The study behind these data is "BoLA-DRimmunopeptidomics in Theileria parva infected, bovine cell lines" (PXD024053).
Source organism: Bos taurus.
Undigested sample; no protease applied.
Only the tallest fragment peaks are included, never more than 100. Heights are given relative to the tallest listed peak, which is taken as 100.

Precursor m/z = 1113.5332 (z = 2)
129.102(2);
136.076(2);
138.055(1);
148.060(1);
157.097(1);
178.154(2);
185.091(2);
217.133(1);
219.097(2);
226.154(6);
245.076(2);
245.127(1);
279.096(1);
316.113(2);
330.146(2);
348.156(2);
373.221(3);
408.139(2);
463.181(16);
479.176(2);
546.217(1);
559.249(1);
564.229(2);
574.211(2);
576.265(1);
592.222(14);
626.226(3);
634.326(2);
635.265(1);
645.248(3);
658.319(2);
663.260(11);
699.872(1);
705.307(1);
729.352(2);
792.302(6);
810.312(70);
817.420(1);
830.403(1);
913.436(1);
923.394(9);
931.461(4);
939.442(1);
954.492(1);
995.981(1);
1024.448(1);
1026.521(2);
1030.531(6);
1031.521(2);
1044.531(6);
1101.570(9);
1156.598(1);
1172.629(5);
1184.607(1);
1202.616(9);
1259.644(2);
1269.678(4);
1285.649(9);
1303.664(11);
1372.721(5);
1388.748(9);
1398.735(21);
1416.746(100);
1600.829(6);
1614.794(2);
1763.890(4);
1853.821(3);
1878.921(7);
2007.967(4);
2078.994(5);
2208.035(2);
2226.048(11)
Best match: FPKPPSYNVATTLPSYDEAE [99%]
Mods: none
Molecular formula: C102H148N22O34
Error: -0.4 ppm
Bond coverage: 14 of 19
Protein: Nedd4 family interacting protein 1 (NDFIP1, A0A3Q1MAX3)
Position in protein: 70-89
Neutral mass: 2225.052 Da
Order not fixed by the main ion series: F1-P2, P4-Y7, P14-S15
Labelled peaks: 148.060 is y1 +E; 219.097 is y2 +A; 626.226 is y5 +YDE; 810.312 is y7 +PS; 923.394 is y8 +L; 1024.448 is y9 +T; 1853.821 is y17; 245.127 is b2 +FP; 373.221 is b3 +K; 817.420 is b7; 931.461 is b8 +N; 1030.531 is b9 +V; 1101.570 is b10 +A; 1202.616 is b11 +T; 1303.664 is b12 +T; 1416.746 is b13 +L; 1600.829 is b15 +PS; 1763.890 is b16 +Y; 1878.921 is b17 +D; 2007.967 is b18 +E; 2078.994 is b19 +A; 792.302 is y7-18; 1184.607 is b11-18; 1285.649 is b12-18; 1398.735 is b13-18; 699.872 is b13-18^2; 217.133 is a2; 1388.748 is a13; 2226.048 is prec; 157.097 is internal PS-28; 185.091 is internal PS; 226.154 is internal PK; 245.076 is internal DE; 279.096 is internal YD; 316.113 is internal DEA; 330.146 is internal PSY-18; 348.156 is internal PSY; 408.139 is internal YDE; 463.181 is internal PSYD; 479.176 is internal YDEA; 559.249 is internal PPSYN; 592.222 is internal PSYDE; 658.319 is internal PPSYNV; 663.260 is internal PSYDEA; 136.076 is imm Y